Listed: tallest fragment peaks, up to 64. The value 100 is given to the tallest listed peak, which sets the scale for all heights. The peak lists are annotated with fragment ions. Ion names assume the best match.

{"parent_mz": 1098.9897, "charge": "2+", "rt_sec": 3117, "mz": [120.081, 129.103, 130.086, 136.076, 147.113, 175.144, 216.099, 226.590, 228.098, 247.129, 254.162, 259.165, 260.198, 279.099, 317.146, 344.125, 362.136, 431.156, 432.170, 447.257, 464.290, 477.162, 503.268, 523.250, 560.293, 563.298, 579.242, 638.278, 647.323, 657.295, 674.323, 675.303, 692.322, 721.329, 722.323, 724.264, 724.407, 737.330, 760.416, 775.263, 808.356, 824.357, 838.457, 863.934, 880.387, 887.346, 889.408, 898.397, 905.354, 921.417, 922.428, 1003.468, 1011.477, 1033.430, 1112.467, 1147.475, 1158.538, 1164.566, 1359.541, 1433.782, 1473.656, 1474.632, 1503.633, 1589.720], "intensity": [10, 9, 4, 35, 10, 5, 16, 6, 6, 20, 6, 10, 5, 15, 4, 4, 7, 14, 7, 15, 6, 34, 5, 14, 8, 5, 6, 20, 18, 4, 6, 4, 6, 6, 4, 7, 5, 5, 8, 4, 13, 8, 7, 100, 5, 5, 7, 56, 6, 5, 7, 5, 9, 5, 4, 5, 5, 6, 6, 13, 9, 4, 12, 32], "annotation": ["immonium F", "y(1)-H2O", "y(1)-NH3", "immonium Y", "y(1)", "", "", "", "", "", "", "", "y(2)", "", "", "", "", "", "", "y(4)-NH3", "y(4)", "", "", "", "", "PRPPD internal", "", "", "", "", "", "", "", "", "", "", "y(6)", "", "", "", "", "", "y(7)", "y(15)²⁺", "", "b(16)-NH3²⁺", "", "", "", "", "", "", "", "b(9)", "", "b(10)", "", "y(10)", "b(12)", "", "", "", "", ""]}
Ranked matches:
1. [-17.0265]-QDEDPRPPDNPDNPYGFLK, 0.90
Modifications: cyclisation to pyroglutamate on the N-terminus
Theoretical neutral mass: 2195.9760 Da
Precursor error: -5.1 ppm
Residues whose order the peaks leave open: Q1-D4, P5-D9, P11-D12, P14-Y15, G16-F17

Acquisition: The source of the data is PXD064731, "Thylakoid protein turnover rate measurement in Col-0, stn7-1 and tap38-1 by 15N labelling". This one is from Arabidopsis thaliana. Sample conditions: strain: Col-0; genotype: wild type; treatment: 15N metabolic labelling. The proteins were cleaved with trypsin. The fragmentation method was HCD, and the measurements were made on Orbitrap Exploris 240.